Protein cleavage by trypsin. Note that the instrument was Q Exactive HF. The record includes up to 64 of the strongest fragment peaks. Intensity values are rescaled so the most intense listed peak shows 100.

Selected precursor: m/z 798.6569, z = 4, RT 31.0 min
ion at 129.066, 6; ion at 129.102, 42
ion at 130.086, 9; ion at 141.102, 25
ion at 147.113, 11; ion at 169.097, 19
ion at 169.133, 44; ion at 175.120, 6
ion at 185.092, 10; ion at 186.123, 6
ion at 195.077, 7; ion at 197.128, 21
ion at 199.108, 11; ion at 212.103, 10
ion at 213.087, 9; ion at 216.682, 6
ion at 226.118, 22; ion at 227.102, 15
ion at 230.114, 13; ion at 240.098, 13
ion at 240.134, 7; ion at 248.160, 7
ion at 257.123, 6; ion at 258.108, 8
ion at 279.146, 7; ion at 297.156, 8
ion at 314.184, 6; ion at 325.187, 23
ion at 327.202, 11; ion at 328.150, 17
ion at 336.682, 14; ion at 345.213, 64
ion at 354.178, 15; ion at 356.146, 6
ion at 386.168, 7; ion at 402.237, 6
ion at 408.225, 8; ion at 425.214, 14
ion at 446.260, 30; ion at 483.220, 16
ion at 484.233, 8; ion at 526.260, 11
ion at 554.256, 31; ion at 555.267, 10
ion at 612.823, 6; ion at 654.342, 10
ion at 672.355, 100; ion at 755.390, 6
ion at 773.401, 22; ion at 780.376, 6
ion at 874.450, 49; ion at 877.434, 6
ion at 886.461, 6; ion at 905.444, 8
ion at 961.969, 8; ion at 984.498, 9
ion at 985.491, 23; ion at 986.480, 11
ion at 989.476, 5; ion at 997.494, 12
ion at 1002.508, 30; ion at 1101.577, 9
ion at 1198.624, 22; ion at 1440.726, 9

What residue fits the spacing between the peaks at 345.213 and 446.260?
The gap is 101.047, which matches threonine (T), residue mass 101.048.

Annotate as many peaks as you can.
147.113 (y1 +K) | 248.160 (y2 +T) | 345.213 (y3 +P) | 446.260 (y4 +T) | 672.355 (y6 +PE) | 336.682 (y6++) | 773.401 (y7 +T) | 874.450 (y8 +T) | 1002.508 (y9 +Q) | 1101.577 (y10 +V) | 1198.624 (y11 +P) | 169.097 (b2 +AP) | 297.156 (b3 +Q) | 425.214 (b4 +Q) | 554.256 (b5 +E) | 961.969 (b17++) | 997.494 (b18++ +A) | 129.102 (y1-H2O) | 130.086 (y1-NH3) | 327.202 (y3-H2O) | 654.342 (y6-H2O) | 755.390 (y7-H2O) | 984.498 (y9-H2O) | 985.491 (y9-NH3) | 279.146 (b3-H2O) | 141.102 (a2) | 526.260 (a5) | 169.133 (internal PV-CO) | 197.128 (internal PV) | 199.108 (internal TP) | 212.103 (internal QT-H2O) | 226.118 (internal PQ) | 227.102 (internal EP) | 230.114 (internal QT) | 240.098 (internal QE-H2O) | 257.123 (internal QQ) | 258.108 (internal QE) | 325.187 (internal PVQ) | 328.150 (internal TPE) | 354.178 (internal PQQ) | 356.146 (internal EPE) | 386.168 (internal QQE) | 483.220 (internal PQQE)

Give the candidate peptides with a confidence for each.
APQQEPEEKAKEKAQETAPVQTTPETPTK
Confidence: almost certain, 99%
Competing matches: -

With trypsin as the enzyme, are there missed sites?
3 found, after K9, K11 and K13.

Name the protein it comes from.
Uncharacterized protein (ALT_0147, A0AAN4PBJ1, Aspergillus lentulus), residues 395 to 423 (not unique: other genes encoding it, 2).

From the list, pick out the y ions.
y1, y2, y3, y4, y6, y7, y8, y9, y10 and y11.

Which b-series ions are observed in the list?
b2, b3, b4, b5, b17 and b18.